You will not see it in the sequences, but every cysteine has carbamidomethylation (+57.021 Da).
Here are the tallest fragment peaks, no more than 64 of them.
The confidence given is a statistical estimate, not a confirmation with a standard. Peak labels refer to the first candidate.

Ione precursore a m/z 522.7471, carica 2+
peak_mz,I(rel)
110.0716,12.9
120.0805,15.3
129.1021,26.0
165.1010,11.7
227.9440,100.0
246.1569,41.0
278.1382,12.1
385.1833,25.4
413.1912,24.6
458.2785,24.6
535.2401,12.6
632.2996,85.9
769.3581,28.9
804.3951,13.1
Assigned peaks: 246.1569: y2 +AR; 535.2401: y5 +SSD; 632.2996: y6 +P; 769.3581: y7 +H; 385.1833: y7 2+; 413.1912: b3 +FQH; 110.0716: H immonium; 120.0805: F immonium
Rank 1: FQHPSSDAR, secure
Modified residues: none; Monoisotopic mass: 1043.4785 Da; Share of listed intensity explained: 57%; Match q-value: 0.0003; Order not fixed by the main ion series: F1-Q2, S5-D7, A8-R9

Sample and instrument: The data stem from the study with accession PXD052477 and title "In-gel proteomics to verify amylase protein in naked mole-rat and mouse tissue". The study's record names Mus musculus and Heterocephalus glaber. The peptides result from digestion with trypsin. The fragmentation method was HCD, and the measurements were made on Orbitrap Exploris 480.